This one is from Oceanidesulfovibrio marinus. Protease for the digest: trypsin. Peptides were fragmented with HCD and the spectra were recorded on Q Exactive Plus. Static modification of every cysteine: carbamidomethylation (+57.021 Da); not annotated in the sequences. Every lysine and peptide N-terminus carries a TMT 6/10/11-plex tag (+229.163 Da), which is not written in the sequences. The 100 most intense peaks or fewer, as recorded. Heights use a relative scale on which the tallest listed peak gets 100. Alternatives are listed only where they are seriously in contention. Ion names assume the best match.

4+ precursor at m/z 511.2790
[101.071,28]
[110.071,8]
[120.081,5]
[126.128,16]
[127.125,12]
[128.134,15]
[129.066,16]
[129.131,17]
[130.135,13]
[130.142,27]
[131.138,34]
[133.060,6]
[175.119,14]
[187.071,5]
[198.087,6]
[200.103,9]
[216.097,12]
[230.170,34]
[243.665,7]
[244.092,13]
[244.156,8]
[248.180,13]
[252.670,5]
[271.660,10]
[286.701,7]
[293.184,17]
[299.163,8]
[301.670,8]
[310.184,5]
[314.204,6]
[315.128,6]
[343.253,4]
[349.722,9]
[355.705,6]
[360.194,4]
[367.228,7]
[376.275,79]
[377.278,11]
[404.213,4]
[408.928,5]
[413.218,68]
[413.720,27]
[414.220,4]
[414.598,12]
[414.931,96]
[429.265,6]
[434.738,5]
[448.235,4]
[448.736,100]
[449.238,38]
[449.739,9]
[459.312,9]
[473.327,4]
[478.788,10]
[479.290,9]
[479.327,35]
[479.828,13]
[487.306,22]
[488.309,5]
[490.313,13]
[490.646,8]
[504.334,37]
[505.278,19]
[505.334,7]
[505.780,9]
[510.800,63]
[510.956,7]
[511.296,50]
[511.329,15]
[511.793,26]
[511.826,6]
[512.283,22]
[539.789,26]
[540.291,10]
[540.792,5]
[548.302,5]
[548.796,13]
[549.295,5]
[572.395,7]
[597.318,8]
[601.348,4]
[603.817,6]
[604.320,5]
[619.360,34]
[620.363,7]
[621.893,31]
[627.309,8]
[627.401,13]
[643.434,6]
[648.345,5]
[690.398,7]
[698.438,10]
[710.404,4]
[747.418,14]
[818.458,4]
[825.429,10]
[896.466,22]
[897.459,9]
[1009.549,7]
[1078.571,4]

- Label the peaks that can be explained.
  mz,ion
376.275,y1
504.334,y2
252.670,y2++
619.360,y3
310.184,y3++
690.398,y4
747.418,y5
818.458,y6
367.228,b1
597.318,b3
299.163,b3++
710.404,b4
355.705,b4++
825.429,b5
413.218,b5++
896.466,b6
448.736,b6++
1009.549,b7
505.278,b7++
548.796,b8++
648.345,b10++
487.306,y2-NH3
244.156,y2-NH3++
601.348,y3-H2O
301.670,y3-NH3++
404.213,b5-H2O++
1078.571,b8-H2O
539.789,b8-H2O++
603.817,b9-H2O++
129.066,internal AG
187.071,internal DA
198.087,internal SQ-H2O
200.103,internal QA
216.097,internal SQ
244.092,internal DQ
315.128,internal ADQ
101.071,Imm-Q
110.071,Imm-H
230.170,tag ion
126.128,tag reporter
127.125,tag reporter
128.134,tag reporter
129.131,tag reporter
130.135,tag reporter
130.142,tag reporter
131.138,tag reporter
377.278,y1 isotope
413.720,b5++ isotope
414.220,b5++ 2nd isotope
449.238,b6++ isotope
449.739,b6++ 2nd isotope
488.309,y2-NH3 isotope
505.334,y2 isotope
505.780,b7++ isotope
540.291,b8-H2O++ isotope
540.792,b8-H2O++ 2nd isotope
549.295,b8++ isotope
604.320,b9-H2O++ isotope
620.363,y3 isotope

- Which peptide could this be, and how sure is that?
  HTELDALSQAGADQK (prob. 0.99)